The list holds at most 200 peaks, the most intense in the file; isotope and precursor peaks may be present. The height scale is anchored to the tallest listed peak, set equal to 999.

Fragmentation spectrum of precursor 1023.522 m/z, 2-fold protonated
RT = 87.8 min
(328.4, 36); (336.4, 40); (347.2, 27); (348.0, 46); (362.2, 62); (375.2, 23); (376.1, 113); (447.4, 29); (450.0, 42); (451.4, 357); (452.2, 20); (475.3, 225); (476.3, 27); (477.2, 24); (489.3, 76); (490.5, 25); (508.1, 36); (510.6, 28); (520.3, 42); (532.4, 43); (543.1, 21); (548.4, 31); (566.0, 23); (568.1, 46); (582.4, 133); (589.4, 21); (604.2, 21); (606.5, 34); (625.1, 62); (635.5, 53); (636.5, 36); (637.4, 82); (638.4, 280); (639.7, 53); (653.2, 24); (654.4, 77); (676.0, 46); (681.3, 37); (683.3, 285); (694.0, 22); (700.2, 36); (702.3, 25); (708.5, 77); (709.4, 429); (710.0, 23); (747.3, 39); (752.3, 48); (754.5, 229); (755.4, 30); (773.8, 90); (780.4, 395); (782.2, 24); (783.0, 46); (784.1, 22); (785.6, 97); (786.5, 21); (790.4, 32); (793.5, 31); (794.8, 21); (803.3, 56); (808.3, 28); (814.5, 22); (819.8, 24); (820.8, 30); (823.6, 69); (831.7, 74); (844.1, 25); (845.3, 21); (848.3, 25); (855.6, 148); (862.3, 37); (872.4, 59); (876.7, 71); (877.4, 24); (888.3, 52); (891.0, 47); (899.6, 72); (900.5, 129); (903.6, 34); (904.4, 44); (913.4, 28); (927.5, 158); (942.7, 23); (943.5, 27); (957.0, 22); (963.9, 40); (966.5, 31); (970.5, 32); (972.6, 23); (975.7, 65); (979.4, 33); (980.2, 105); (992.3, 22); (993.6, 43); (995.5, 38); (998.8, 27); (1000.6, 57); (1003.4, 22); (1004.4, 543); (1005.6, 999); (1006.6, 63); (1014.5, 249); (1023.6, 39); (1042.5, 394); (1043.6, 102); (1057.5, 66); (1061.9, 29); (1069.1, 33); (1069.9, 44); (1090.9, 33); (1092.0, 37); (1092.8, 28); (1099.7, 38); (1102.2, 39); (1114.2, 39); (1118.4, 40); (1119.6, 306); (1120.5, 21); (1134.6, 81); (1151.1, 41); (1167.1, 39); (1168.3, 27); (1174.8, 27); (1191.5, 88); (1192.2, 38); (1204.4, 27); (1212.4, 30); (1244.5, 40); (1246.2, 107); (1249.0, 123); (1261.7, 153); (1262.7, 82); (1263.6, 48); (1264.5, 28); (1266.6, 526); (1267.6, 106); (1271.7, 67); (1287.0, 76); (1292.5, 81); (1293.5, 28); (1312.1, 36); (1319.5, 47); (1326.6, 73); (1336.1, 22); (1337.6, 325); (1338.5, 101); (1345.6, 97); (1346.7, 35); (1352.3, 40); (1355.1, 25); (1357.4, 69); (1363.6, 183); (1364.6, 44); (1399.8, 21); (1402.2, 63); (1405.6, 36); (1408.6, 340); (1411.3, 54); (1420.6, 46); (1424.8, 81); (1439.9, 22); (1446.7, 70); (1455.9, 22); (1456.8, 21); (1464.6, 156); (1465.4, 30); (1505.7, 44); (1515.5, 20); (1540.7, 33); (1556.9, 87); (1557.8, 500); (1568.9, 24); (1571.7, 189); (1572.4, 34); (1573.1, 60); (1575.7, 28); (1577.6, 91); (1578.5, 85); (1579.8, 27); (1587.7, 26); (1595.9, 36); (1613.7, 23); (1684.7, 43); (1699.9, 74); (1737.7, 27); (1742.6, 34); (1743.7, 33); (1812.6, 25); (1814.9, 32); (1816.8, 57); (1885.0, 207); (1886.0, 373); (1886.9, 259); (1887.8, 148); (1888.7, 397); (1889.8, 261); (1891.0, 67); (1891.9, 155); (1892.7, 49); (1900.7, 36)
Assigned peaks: 451.4 is y1 +K[TMTpro], 582.4 is y2 +M, 683.3 is y3 +T, 754.5 is y4 +A, 855.6 is y5 +T, 1004.4 is y6 +C[Methylthio], 1119.6 is y7 +D, 1266.6 is y8 +F, 1337.6 is y9 +A, 1408.6 is y10 +A, 1571.7 is y11 +Y, 362.2 is b1 +[TMTpro]-G, 475.3 is b2 +L, 638.4 is b3 +Y, 709.4 is b4 +A, 780.4 is b5 +A, 927.5 is b6 +F, 1042.5 is b7 +D, 1191.5 is b8 +C[Methylthio], 1292.5 is b9 +T, 1363.6 is b10 +A, 1464.6 is b11 +T, 1345.6 is b10-H2O, 1446.7 is b11-H2O, 1577.6 is b12-H2O, 1014.5 is p-H2O++, 452.2 is y1 isotope, 476.3 is b2 isotope, 755.4 is y4 isotope, 1043.6 is b7 isotope, 1120.5 is y7 isotope, 1267.6 is y8 isotope, 1293.5 is b9 isotope, 1338.5 is y9 isotope, 1346.7 is b10-H2O isotope, 1364.6 is b10 isotope, 1578.5 is b12-H2O isotope
Peptide call: [TMTpro]-GLYAAFDC[Methylthio]TATMK[TMTpro], confident
PTMs: a TMTpro tag on the N-terminus, methylthio (MMTS) blocking on C8 and a TMTpro tag on K13
Monoisotopic mass: 2045.0281 Da
Backbone bonds with an ion: 12 of 12
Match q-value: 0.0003
Source protein: Pyruvate carboxylase, mitochondrial (PC, P11498)
Residues: 843-855
Species: Homo sapiens
Residues the ladder does not order: none

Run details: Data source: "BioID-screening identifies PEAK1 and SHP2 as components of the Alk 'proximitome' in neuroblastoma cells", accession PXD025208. The sample originates from Homo sapiens. Sample conditions: strain: neuroblastoma cell line expressing inducible ALK-BirA*; material: cells; extract: streptavidin pull-down of biotinylated proteins. The proteins were cleaved with trypsin. Peptides were fragmented with CID and the spectra were recorded on Orbitrap Fusion Lumos. Expect fragment mass errors of up to 0.5 m/z.